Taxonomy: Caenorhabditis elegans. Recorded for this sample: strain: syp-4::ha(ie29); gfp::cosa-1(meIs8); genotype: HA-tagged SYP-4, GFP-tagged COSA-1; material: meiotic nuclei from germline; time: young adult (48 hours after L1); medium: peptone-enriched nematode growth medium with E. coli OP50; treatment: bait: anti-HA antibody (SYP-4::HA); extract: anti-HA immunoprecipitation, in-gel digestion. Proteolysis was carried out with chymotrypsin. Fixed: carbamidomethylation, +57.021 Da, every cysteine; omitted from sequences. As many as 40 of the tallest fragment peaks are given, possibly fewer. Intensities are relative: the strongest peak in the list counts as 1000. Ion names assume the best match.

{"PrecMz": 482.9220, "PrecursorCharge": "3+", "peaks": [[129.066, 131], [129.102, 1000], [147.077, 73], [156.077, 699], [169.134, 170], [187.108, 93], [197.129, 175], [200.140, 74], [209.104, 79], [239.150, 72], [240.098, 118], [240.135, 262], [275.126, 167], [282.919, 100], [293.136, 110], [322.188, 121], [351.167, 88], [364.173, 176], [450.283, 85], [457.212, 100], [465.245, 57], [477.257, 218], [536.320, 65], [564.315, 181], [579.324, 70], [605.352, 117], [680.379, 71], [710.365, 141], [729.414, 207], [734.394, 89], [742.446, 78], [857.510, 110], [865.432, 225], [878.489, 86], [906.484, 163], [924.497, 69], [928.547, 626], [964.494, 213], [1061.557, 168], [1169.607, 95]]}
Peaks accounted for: 156.077 y1; 293.136 y2; 364.173 y3; 477.257 y4; 605.352 y5; 734.394 y6; 865.432 y7; 1061.557 y9; 275.126 y2-18; 240.098 b2-18; 465.245 b4-18; 564.315 b5-18; 322.188 int(IAH); 450.283 int(KIAH); 457.212 int(PVME)
Peptide matches:
1. EQKPVMEKIAHH (prob. 0.99)
PTMs: none | Monoisotopic mass: 1445.7449 Da | Matched intensity: 38% | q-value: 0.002 | Source protein: Vitellogenin-6 (vit-6, P18948) | Organism: Caenorhabditis elegans | Neutral mass: 1445.744 Da | Specificity: one end was not made by the enzyme